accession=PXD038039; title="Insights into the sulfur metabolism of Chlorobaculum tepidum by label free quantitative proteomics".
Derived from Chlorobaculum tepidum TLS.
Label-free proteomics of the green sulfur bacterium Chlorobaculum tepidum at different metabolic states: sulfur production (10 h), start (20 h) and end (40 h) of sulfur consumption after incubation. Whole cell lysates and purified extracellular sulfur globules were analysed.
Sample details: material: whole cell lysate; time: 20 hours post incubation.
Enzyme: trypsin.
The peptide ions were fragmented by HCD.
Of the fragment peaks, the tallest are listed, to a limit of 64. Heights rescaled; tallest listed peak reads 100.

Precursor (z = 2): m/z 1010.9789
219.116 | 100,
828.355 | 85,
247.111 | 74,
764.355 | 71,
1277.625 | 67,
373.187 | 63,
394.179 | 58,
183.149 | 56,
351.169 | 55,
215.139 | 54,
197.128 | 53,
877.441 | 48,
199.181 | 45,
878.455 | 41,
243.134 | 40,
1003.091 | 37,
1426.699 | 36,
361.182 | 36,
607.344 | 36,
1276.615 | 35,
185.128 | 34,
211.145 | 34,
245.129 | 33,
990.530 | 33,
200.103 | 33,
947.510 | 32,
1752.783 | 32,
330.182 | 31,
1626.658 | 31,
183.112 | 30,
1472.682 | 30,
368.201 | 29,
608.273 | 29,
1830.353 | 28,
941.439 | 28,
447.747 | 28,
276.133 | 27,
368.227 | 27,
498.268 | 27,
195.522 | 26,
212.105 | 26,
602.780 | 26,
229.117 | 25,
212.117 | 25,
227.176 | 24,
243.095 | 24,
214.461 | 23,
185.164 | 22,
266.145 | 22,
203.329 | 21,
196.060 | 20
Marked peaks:
- 351.169: y3
- 608.273: y6
- 828.355: y8
- 941.439: y9
- 1426.699: y13
- 247.111: b2
- 394.179: b3
- 764.355: y8-CH4SO
- 877.441: y9-CH4SO
- 990.530: y10-CH4SO
- 183.112: b2-CH4SO
- 330.182: b3-CH4SO
- 219.116: a2
- 373.187: PFQ internal
Assignment: M[+15.9949]VFSNPFQLIGYAADM[+15.9949]GK
Reliability: high, 90%
Modifications: oxidation on M1 and oxidation on M16
Formula: C91H137N21O27S2
Error: -0.1 ppm
Matched intensity: 38%
Cleavages seen: 7 of 17
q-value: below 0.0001
Organism: Chlorobaculum tepidum
Residues the ladder does not order: M1-V2, S4-N5, P6-L9, G11-Y12, A13-D15, M16-K18